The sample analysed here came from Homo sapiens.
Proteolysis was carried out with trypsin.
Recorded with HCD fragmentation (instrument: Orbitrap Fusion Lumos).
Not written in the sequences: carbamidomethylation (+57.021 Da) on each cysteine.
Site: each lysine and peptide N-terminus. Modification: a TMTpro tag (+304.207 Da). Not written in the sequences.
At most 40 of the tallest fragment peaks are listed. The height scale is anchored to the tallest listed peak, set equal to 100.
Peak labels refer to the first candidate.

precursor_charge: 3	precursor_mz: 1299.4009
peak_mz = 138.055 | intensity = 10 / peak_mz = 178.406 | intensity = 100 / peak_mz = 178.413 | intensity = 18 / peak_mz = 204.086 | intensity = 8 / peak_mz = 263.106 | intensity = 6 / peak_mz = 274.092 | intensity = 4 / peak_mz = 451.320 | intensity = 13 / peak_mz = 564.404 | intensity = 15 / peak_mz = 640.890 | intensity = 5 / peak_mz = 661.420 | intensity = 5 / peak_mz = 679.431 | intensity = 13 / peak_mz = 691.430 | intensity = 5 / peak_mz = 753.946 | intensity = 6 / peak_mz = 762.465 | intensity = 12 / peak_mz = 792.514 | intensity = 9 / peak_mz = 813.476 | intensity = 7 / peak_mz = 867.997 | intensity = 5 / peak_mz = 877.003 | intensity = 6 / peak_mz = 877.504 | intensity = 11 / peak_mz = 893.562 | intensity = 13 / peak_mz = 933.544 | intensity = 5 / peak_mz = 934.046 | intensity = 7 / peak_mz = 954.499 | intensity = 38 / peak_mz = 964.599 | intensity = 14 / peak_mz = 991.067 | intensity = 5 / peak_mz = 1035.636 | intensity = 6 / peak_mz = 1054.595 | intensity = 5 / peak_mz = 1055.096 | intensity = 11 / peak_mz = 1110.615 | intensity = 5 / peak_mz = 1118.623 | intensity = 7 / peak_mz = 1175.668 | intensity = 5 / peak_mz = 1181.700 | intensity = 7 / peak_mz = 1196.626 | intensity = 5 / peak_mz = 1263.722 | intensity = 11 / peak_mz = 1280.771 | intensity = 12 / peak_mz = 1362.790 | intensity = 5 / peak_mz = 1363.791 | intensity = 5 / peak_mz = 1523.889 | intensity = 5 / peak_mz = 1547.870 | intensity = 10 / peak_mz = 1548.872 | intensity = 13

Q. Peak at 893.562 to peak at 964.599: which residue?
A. Peak-to-peak difference 71.037; matches alanine (A), residue mass 71.037.

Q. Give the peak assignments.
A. 451.32 is y1 +K | 564.40 is y2 +L | 679.43 is y3 +D | 792.51 is y4 +L | 893.56 is y5 +T | 964.60 is y6 +A | 1035.64 is y7 +A | 1263.72 is y9 +NN | 1362.79 is y10 +V | 1547.87 is y12 +GQ | 1181.70 is b5 | 1280.77 is b6 +V | 640.89 is b6++ | 1523.89 is b9 +GSV | 877.00 is b11++ +TQ | 933.54 is b12++ +L | 1054.60 is b14++ +NQ | 1118.62 is b15++ +Q | 661.42 is y3-H2O | 868.00 is b11-H2O++ | 877.50 is b11++ isotope | 934.05 is b12++ isotope | 1055.10 is b14++ isotope | 1363.79 is y10 isotope | 1548.87 is y12 isotope

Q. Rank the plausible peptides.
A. KEESVVGSVTQLNQQIGQVNNAATLDLK - 0.99